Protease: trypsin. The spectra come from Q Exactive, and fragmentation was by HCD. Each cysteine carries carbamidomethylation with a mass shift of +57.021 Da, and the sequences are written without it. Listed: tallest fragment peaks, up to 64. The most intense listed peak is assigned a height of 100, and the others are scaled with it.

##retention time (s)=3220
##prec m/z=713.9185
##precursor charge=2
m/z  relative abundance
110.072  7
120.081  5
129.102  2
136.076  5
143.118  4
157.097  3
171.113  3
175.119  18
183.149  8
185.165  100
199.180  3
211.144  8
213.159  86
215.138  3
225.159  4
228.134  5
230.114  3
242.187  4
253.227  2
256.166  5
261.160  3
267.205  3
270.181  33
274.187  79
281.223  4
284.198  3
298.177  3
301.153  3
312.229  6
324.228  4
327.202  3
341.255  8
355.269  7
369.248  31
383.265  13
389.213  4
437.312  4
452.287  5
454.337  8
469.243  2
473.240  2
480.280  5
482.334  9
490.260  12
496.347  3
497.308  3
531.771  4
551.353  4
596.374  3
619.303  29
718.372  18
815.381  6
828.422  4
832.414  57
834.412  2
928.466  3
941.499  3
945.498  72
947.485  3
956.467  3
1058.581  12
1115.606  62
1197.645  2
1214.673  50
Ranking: {"VIVGILNVETDVR": "99%"}
Monoisotopic mass: 1425.8191 Da
Cleavages seen: 11 of 12
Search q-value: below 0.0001
Observed mass: 1425.822 Da
Explained peaks: 129.102 -> VG-CO internal, 143.118 -> GI-CO internal, 157.097 -> VG internal, 171.113 -> GI internal, 175.119 -> y1, 185.165 -> a2, 213.159 -> b2, 228.134 -> LN internal, 270.181 -> IVG internal, 274.187 -> y2, 284.198 -> GIL internal, 312.229 -> b3, 327.202 -> LNV internal, 341.255 -> a4, 369.248 -> b4, 383.265 -> IVGI internal, 389.213 -> y3, 454.337 -> a5, 482.334 -> b5, 490.260 -> y4, 619.303 -> y5, 718.372 -> y6, 815.381 -> y7-NH3, 832.414 -> y7, 928.466 -> y8-NH3, 945.498 -> y8, 1058.581 -> y9, 1115.606 -> y10, 1197.645 -> y11-NH3, 1214.673 -> y11